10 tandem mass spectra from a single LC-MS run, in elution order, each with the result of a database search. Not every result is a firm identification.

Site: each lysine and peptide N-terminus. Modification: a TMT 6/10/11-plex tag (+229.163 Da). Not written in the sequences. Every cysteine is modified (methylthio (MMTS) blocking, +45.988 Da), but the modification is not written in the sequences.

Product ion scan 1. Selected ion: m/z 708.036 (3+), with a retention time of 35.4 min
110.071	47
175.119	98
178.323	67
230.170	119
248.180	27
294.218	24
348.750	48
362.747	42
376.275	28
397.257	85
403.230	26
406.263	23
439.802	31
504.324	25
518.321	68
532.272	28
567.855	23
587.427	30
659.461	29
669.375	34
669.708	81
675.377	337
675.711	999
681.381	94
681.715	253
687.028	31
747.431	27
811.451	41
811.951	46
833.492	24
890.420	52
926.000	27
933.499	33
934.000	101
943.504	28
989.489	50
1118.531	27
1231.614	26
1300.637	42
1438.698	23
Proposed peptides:
1) KHSLEVT(+79.97)QEEVQ(+0.98)R (very low, 30%)
Measured neutral mass: 2121.086 Da
Assigned peaks: [(110.071, "imm. H"), (175.119, "y1"), (230.170, "tag ion"), (294.218, "b1++"), (362.747, "b2++"), (397.257, "b3-H2O++"), (403.230, "y3"), (406.263, "b3++"), (518.321, "b5-H2O++"), (532.272, "y4"), (567.855, "b6-H2O++"), (587.427, "b1"), (675.377, "precursor-H3PO4+++"), (811.451, "b10-H3PO4++"), (811.951, "b10-H3PO4++ iso1"), (1300.637, "y11-H3PO4")]

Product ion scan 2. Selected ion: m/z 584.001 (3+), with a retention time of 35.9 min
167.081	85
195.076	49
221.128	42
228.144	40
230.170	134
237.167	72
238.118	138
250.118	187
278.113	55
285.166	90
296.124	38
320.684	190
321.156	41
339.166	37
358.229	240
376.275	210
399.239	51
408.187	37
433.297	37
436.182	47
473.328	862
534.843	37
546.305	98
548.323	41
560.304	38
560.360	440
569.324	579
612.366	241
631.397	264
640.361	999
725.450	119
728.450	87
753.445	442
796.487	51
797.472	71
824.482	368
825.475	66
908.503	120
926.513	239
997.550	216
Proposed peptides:
1) GAPNALAES(-18.01)PASPK (high, 90%)
Chemical formula: C72[13C]8H130N18[15N]2O23
From protein: Nascent polypeptide-associated complex subunit alpha, muscle-specific form (Naca, P70670)
Protein's organism: Mus musculus
Measured neutral mass: 1748.981 Da
Assigned peaks: [(167.081, "int(S(-18.01)P)"), (230.170, "tag ion"), (237.167, "y2++"), (238.118, "int(S(-18.01)PA)"), (278.113, "int(ES(-18.01)P-H2O)"), (296.124, "int(ES(-18.01)P)"), (358.229, "b2"), (376.275, "y1"), (399.239, "y6++"), (473.328, "y2"), (560.360, "y3"), (569.324, "b4"), (612.366, "a5"), (631.397, "y4"), (640.361, "b5"), (725.450, "a6"), (728.450, "y5"), (753.445, "b6"), (796.487, "a7"), (797.472, "y6"), (824.482, "b7"), (908.503, "y7-H2O"), (926.513, "y7"), (997.550, "y8")]

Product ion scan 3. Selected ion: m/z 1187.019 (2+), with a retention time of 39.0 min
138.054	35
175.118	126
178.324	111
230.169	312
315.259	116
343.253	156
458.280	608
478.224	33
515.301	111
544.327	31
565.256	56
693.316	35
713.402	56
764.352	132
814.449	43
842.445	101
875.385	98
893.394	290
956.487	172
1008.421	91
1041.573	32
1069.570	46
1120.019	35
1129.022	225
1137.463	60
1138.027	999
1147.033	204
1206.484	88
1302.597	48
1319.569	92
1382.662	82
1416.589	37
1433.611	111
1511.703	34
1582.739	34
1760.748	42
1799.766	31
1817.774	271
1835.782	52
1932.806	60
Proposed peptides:
1) LDGPTENISEDEAQS(+79.97)SSQ(+0.98)R (high, 85%)
Chemical formula: C89[13C]4H151N25[15N]O44P
From protein: La ribonucleoprotein 1B (Larp1b, F6U5V1)
Protein's organism: Mus musculus
Measured neutral mass: 2372.023 Da
Assigned peaks: [(175.118, "y1"), (230.169, "tag ion"), (315.259, "a1"), (343.253, "b1"), (458.280, "b2"), (478.224, "y4"), (515.301, "b3"), (713.402, "b5"), (814.449, "a6"), (842.445, "b6"), (875.385, "y8-H3PO4"), (956.487, "b7"), (1041.573, "a8"), (1069.570, "b8"), (1138.027, "precursor-H3PO4++"), (1206.484, "y11-H3PO4"), (1319.569, "y12-H3PO4"), (1382.662, "b11-H2O"), (1433.611, "y13-H3PO4"), (1511.703, "b12-H2O"), (1582.739, "b13-H2O"), (1760.748, "y16-H3PO4"), (1817.774, "y17-H3PO4"), (1932.806, "y18-H3PO4")]

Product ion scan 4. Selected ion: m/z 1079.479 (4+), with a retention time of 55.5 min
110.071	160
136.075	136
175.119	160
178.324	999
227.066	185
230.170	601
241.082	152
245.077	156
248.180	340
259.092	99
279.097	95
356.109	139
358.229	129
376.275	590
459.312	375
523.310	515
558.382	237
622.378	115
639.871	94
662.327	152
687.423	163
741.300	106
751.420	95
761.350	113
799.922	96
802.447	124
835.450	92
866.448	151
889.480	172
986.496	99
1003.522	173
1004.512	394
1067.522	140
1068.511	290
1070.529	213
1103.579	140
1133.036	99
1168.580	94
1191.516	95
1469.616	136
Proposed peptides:
1) QTS(+79.97)DSSVGVNHVSSTTSLGEDYEDDDLVNSDEVM(+15.99)K with an M+1 precursor (very low, 35%)
2) QT(+79.97)SDSSVGVNHVSSTTSLGEDYEDDDLVNSDEVM(+15.99)K with an M+1 precursor (very low, 30%)
3) QTS(+79.97)DSSVGVNHVSSTTSLGEDYEDDDLVN(+0.98)SDEVM(+15.99)K (very low, 10%)
4) QTS(+79.97)DSSVGVN(+0.98)HVSSTTSLGEDYEDDDLVNSDEVM(+15.99)K (very low, 5%)
Measured neutral mass: 4313.887 Da (M+1 peak)
Assigned peaks for the leading candidate: [(110.071, "imm. H"), (136.075, "imm. Y"), (230.170, "tag ion"), (358.229, "b1"), (376.275, "y1"), (459.312, "y2-CH4SO"), (523.310, "y2"), (558.382, "y3-CH4SO"), (622.378, "y3"), (662.327, "b11-H3PO4++"), (687.423, "y4-CH4SO"), (741.300, "b4"), (751.420, "y4"), (802.447, "y5-CH4SO"), (866.448, "y5"), (889.480, "y6-CH4SO"), (1003.522, "y7-CH4SO"), (1067.522, "y7")]

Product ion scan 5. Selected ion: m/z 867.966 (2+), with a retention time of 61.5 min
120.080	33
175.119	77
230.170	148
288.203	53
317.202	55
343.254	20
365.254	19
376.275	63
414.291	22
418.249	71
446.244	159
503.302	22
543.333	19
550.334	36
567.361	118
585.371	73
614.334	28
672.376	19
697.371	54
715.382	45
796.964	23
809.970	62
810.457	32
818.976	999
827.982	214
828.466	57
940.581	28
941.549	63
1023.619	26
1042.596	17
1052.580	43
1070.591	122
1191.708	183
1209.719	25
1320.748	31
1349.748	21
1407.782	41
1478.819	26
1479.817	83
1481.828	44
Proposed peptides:
1) SEPATLLQ(+0.98)PVT(+79.97)IR (high, 90%)
Chemical formula: C71[13C]4H129N17[15N]O26P
From protein: Myosin-binding protein C, fast-type (Mybpc2, Q5XKE0)
Protein's organism: Mus musculus
Measured neutral mass: 1733.917 Da
Assigned peaks: [(175.119, "y1"), (230.170, "tag ion"), (288.203, "y2"), (317.202, "b1"), (418.249, "a2"), (446.244, "b2"), (567.361, "y5-H3PO4"), (614.334, "b4"), (697.371, "b5-H2O"), (715.382, "b5"), (810.457, "b6-H2O"), (818.976, "precursor-H3PO4++"), (828.466, "b6"), (941.549, "b7"), (1023.619, "y9-H3PO4"), (1042.596, "a8"), (1052.580, "b8-H2O"), (1070.591, "b8"), (1191.708, "y11-H3PO4"), (1320.748, "y12-H3PO4"), (1349.748, "b11-H3PO4")]

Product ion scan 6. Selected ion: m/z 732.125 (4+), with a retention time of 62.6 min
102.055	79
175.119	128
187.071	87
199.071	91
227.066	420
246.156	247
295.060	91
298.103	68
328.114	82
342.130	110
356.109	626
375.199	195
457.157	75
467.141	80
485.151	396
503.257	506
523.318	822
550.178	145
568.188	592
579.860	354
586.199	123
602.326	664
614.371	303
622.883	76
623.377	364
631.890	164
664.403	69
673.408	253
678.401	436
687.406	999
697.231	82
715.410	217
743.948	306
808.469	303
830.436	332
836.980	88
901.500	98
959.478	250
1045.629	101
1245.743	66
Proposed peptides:
1) KLETDLTQLQSEVEDACRDAR with an M+1 precursor (low, 55%)
Measured neutral mass: 2924.471 Da (M+1 peak)
Assigned peaks: [(102.055, "imm. E"), (175.119, "y1"), (246.156, "y2"), (523.318, "b5++"), (579.860, "b6++"), (1045.629, "b5")]

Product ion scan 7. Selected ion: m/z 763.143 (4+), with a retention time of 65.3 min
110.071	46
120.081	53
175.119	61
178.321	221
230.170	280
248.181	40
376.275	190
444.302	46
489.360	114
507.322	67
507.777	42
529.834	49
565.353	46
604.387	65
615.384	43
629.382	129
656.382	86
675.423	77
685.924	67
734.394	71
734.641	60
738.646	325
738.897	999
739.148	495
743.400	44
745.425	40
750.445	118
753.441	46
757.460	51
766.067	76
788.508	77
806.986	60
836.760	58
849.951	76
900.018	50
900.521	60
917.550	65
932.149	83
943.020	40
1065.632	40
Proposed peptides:
1) TIPDKPNSEEEIVS(+79.97)FVEEHRR (low, 55%)
2) TIPDKPNS(+79.97)EEEIVSFVEEHRR (very low, 15%)
Measured neutral mass: 3048.543 Da
Assigned peaks for the leading candidate: [(110.071, "imm. H"), (120.081, "imm. F"), (175.119, "y1"), (230.170, "tag ion"), (444.302, "b2"), (507.322, "b5++"), (656.382, "b4"), (738.646, "precursor-H3PO4++++"), (738.897, "precursor-H3PO4++++ iso1"), (739.148, "precursor-H3PO4++++ iso2"), (849.951, "b11++")]

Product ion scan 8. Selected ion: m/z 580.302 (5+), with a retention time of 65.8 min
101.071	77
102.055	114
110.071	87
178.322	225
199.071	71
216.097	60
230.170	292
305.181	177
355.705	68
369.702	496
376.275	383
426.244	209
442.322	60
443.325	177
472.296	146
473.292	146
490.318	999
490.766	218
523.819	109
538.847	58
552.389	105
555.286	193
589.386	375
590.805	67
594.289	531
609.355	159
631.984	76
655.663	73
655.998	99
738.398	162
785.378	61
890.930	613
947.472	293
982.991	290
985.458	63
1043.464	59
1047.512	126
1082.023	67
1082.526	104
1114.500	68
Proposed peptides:
1) IQ(+0.98)HELEEAEERADIAESQVNK (low, 50%)
2) LQ(+0.98)HELEEAEERADIAESQVNK (low, 50%)
Measured neutral mass: 2896.474 Da
Assigned peaks for the leading candidate: [(101.071, "imm. Q"), (102.055, "imm. E"), (110.071, "imm. H"), (216.097, "int(SQ)"), (230.170, "tag ion"), (305.181, "b3++"), (369.702, "b4++"), (376.275, "y1"), (426.244, "b5++"), (472.296, "b2"), (473.292, "y2-NH3"), (490.318, "y2"), (490.766, "b6++"), (555.286, "b7++"), (589.386, "y3"), (590.805, "b8++"), (594.289, "b13+++"), (609.355, "b3"), (631.984, "b14+++"), (655.663, "b15+++"), (655.998, "b15+++ iso1"), (738.398, "b4"), (890.930, "b13++"), (947.472, "b14++"), (982.991, "b15++"), (1047.512, "b16++"), (1082.023, "b17-H2O++"), (1082.526, "b17-H2O++ iso1")]

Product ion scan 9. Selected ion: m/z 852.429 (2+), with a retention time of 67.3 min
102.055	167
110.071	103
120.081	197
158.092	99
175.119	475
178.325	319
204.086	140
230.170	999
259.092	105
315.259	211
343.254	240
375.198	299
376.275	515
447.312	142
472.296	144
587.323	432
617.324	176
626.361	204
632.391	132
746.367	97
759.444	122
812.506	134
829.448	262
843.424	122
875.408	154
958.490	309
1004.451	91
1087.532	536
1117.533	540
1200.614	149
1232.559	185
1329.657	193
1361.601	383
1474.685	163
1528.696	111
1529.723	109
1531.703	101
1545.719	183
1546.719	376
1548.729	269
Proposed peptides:
1) IEDLEEEIEAER (moderate, 75%)
Measured neutral mass: 1702.843 Da
Assigned peaks: [(102.055, "imm. E"), (158.092, "y1-NH3"), (175.119, "y1"), (230.170, "tag ion"), (259.092, "int(EE)"), (315.259, "a1"), (343.254, "b1"), (375.198, "y3"), (472.296, "b2"), (587.323, "b3"), (617.324, "y5"), (746.367, "y6"), (829.448, "b5"), (843.424, "precursor-H2O++"), (875.408, "y7"), (958.490, "b6"), (1004.451, "y8"), (1087.532, "b7"), (1117.533, "y9"), (1200.614, "b8"), (1232.559, "y10"), (1329.657, "b9"), (1361.601, "y11")]

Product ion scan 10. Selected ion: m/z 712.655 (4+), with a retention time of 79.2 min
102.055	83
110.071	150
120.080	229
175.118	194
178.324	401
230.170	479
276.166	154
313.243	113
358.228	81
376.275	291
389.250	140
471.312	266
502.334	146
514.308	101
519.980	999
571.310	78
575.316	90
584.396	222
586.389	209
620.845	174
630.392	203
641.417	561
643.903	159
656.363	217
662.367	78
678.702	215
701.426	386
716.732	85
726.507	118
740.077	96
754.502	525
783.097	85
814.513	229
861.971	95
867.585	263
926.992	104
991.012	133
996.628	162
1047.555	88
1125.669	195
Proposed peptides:
1) AGLLGTLEEM(+31.99)RDEKLAQLITR (moderate, 75%)
2) AGLLGLTEEM(+31.99)RDEKLAQLITR (very low, 5%)
Measured neutral mass: 2846.591 Da
Assigned peaks for the leading candidate: [(102.055, "imm. E"), (175.118, "y1"), (230.170, "tag ion"), (276.166, "y2"), (358.228, "b2"), (389.250, "y3"), (471.312, "b3"), (502.334, "y4"), (584.396, "b4"), (586.389, "y8++"), (630.392, "y5"), (641.417, "b5"), (678.702, "b14+++"), (701.426, "y6"), (740.077, "b16+++"), (814.513, "y7")]

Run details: Sample source (organism): Mus musculus. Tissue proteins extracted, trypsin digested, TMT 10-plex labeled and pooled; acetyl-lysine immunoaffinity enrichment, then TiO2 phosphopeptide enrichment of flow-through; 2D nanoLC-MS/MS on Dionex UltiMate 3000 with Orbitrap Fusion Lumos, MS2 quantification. Sample details: strain: C57BL/6J; material: quadriceps muscle; extract: TiO2 phosphopeptide enrichment (acetyl-lysine flow-through); sex: female; mixed groups: young, aged, aged + Corylin, pooled reference. Cleaved with trypsin. Spectra from Orbitrap Fusion Lumos.